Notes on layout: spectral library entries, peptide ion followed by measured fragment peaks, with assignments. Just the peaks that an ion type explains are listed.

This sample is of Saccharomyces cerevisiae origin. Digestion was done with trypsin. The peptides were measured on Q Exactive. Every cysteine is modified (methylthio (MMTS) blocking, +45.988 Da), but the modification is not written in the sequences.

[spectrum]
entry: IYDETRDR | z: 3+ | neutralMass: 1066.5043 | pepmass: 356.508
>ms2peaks
84.044 19 "E-H2O immonium"
86.097 999 "L/I immonium"
102.055 32 "E immonium"
112.087 41 "R-NH3 immonium"
136.075 331 "Y immonium"
175.119 189 "y1"
245.076 20 "int(DE)"
249.159 52 "a2"
274.150 128 "y4++"
279.096 32 "int(YD)"
290.145 21 "y2"
329.666 44 "y5-H2O++"
338.671 201 "y5++"
396.184 162 "y6++"
429.218 18 "y3-NH3"
477.716 465 "y7++"
530.267 30 "y4-NH3"
659.309 32 "y5-NH3"
774.334 52 "y6-NH3"
Confidence: confident, 99%

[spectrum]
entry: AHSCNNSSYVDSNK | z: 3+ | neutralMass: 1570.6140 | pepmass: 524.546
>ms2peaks
110.071 221 "H immonium"
129.102 999 "y1-H2O"
130.086 268 "y1-NH3"
136.076 794 "Y immonium"
147.112 451 "y1"
209.103 404 "b2"
223.107 103 "y4-H2O++"
348.187 325 "y3"
463.215 427 "y4"
559.170 210 "b5"
562.283 466 "y5"
673.216 137 "b6"
725.347 383 "y6"
742.243 111 "b7-H2O"
812.379 279 "y7"
Confidence: confident, 99%

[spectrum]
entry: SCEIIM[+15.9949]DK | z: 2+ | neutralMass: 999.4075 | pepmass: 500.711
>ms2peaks
84.044 120 "E-H2O immonium"
84.081 255 "K-NH3 immonium"
86.097 999 "L/I immonium"
102.055 95 "E immonium"
129.102 254 "y1-H2O"
130.086 108 "y1-NH3"
147.112 207 "y1"
209.040 396 "a2"
215.139 164 "int(EI-CO)"
237.036 170 "b2"
243.133 87 "int(EI)"
262.138 97 "y2"
345.176 52 "y3-CH4SO"
366.077 88 "b3"
409.175 141 "y3"
458.260 104 "y4-CH4SO"
522.258 198 "y4"
571.340 81 "y5-CH4SO"
635.338 131 "y5"
700.382 88 "y6-CH4SO"
764.383 127 "y6"
Confidence: confident, 99%

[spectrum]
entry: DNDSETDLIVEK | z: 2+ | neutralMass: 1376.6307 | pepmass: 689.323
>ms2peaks
129.102 640 "y1-H2O"
130.086 139 "y1-NH3"
147.113 624 "y1"
202.082 191 "a2"
213.050 444 "b2-NH3"
230.077 876 "b2"
258.144 387 "y2-H2O"
276.155 549 "y2"
328.075 363 "b3-NH3"
345.104 431 "b3"
375.224 999 "y3"
488.307 203 "y4"
601.387 361 "y5"
716.415 418 "y6"
817.464 963 "y7"
946.505 373 "y8"
1033.532 739 "y9"
1148.560 363 "y10"
Confidence: confident, 99%